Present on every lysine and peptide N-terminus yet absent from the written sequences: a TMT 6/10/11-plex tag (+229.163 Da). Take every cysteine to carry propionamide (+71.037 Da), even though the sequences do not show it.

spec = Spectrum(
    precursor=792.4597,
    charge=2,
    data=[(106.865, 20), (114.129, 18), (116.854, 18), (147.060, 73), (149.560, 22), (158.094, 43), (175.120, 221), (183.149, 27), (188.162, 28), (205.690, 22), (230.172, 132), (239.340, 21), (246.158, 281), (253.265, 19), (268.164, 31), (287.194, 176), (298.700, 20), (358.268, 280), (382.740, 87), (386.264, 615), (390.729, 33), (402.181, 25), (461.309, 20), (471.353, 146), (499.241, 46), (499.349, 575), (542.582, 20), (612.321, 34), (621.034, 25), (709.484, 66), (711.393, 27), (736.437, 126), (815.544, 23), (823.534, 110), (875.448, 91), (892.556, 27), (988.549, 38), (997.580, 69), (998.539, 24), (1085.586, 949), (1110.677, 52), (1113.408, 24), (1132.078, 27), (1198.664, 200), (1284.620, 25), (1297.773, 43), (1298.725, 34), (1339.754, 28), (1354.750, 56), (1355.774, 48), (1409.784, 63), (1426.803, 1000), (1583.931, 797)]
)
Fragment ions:
* 1085.586 = y10+
* 1583.931 = p+
* 386.264 = b2+
* 499.349 = b3+
* 246.158 = y2+
* 358.268 = a2+
* 175.120 = y1+
* 1198.664 = y11+
* 287.194 = b1+
* 471.353 = a3+
* 230.172 = cleaved tag
* 823.534 = b7+
* 875.448 = y8+
* 997.580 = b8+
* 709.484 = b5+
* 499.241 = internal PLGGC
* 158.094 = y1-NH3+
* 612.321 = internal PLGGCL
* 402.181 = internal LGGC
Assignment: GVIPLGGCLVEAR 0.99
Modified residues: only the fixed ones | Chemical formula: C67[13C]4H123N18[15N]O19S | Theoretical neutral mass: 1582.9068 Da | Mass error: -1.2 ppm | Matched intensity: 69% | Cleavages seen: 8 of 12 | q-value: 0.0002 | Protein: Pleckstrin homology domain-containing family D member 1 (Plekhd1, B2RPU2) | Residues: 82-94 | Measured neutral mass: 1582.905 Da

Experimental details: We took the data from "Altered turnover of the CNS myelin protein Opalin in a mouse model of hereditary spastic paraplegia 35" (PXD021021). The origin of the sample is Mus musculus. Myelin purified from brain by sucrose gradient; acetone precipitation, DTT reduction, acrylamide alkylation, trypsin digestion, TMTsixplex labelling, OFFGEL fractionation (12 fractions), StageTip desalting; Easy-nLC C18 60 min gradient, Orbitrap Velos HCD top10. Sample details: material: brain myelin; mixed conditions: wild type and FA2H knockout at 6, 13 and 17 months. The enzyme used for digestion was trypsin. Run on LTQ Orbitrap Velos. Fragments with a clear isotope pattern were recalculated as singly charged ions.